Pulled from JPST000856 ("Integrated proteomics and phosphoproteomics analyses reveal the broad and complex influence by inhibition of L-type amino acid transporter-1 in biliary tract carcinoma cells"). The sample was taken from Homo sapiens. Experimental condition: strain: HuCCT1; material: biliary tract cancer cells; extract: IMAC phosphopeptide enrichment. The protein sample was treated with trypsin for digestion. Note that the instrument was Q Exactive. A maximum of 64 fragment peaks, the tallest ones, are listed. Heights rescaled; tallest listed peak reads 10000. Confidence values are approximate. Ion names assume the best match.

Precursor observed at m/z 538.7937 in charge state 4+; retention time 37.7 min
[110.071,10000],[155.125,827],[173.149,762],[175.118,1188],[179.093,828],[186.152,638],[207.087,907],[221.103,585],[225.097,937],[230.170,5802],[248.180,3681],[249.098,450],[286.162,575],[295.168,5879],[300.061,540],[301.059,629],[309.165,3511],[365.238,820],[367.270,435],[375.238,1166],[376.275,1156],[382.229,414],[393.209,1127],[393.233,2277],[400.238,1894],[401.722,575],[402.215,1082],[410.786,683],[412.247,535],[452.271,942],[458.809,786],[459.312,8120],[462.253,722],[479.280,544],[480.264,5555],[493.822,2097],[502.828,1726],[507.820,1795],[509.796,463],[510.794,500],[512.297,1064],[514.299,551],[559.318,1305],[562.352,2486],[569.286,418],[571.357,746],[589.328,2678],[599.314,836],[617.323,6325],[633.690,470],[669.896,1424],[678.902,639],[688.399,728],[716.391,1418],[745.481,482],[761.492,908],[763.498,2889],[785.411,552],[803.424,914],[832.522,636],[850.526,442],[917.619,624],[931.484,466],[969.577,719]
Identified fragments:
y_1 +K(+229.16): 376.275
y_2^2+ +K(+229.16): 367.270
y_3^2+ +S: 410.786
y_4 +P: 917.619
y_4^2+: 459.312
b_1 +(+229.16)-Y: 393.233
b_2 +S: 480.264
b_3 +H: 617.323
b_3^2+: 309.165
b_4 +V: 716.391
b_5 +S: 803.424
b_5^2+: 402.215
b_6 +Q: 931.484
y_5-H3PO4^2+: 493.822
y_6-H3PO4^2+: 562.352
y_8-H3PO4^2+: 669.896
b_2-H2O: 462.253
b_3-H2O: 599.314
b_5-H2O: 785.411
b_5-H2O^2+: 393.209
b_8-H3PO4^2+: 569.286
a_1: 365.238
a_2: 452.271
a_3: 589.328
a_4: 688.399
precursor-H3PO4^4+: 514.299
int. SH-H2O: 207.087
int. SH: 225.097
immonium H: 110.071
cleaved tag: 230.170
Top hit: (+229.16)-YSHVSQHS(+79.97)PSK(+229.16)K(+229.16)
Confidence: confident
Not ruled out: n/a
PTMs: a TMT 6/10/11-plex tag on the N-terminus, phosphorylation on S8, a TMT 6/10/11-plex tag on K11 and a TMT 6/10/11-plex tag on K12; Molecular formula: C84[13C]12H154N22[15N]3O28P; Calculated monoisotopic mass: 2151.1446 Da; Explained intensity: 64%; Measured neutral mass: 2151.146 Da; Order not fixed by the main ion series: H7-S8